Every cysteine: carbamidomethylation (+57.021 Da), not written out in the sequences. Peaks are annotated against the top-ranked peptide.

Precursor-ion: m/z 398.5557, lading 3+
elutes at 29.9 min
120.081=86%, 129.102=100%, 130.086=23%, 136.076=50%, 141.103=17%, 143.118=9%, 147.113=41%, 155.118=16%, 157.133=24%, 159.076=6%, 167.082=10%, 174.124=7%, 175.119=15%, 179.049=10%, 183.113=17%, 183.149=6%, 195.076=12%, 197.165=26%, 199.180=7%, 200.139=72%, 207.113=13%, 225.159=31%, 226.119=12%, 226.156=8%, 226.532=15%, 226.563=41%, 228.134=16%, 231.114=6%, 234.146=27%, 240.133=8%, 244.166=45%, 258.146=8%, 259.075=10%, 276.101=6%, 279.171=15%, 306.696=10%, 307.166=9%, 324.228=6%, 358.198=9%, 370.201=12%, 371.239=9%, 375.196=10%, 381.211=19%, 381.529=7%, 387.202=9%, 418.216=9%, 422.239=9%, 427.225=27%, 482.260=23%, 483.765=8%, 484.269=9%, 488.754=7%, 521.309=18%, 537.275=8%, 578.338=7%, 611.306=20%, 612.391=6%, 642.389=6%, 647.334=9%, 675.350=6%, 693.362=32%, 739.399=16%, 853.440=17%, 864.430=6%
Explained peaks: 147.113 (y1 +K); 234.146 (y2 +S); 381.211 (y3 +F); 482.260 (y4 +T); 611.306 (y5 +E); 739.399 (y6 +K); 370.201 (y6²⁺); 853.440 (y7 +N); 427.225 (y7²⁺); 483.765 (y8²⁺ +I); 228.134 (b2 +NL); 129.102 (y1-H2O); 130.086 (y1-NH3); 418.216 (y7-H2O²⁺); 200.139 (a2); 120.081 (F immonium); 484.269 (y8²⁺ iso1)
Rank 1: NLINKETFSK (99%)
PTMs: none
Elemental formula: C53H88N14O17
Monoisotopic mass: 1192.6452 Da
Precursor mass error: +0.1 ppm
Explained intensity: 45%
Backbone bonds with an ion: 8 of 9
Protein's organism: Fervidobacterium pennivorans

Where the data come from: Origin (species): Fervidobacterium pennivorans DSM 9078. Experimental condition: strain: DSM 9078; genome: CP003260. Proteins were digested with trypsin. Data were collected on Orbitrap Exploris 480.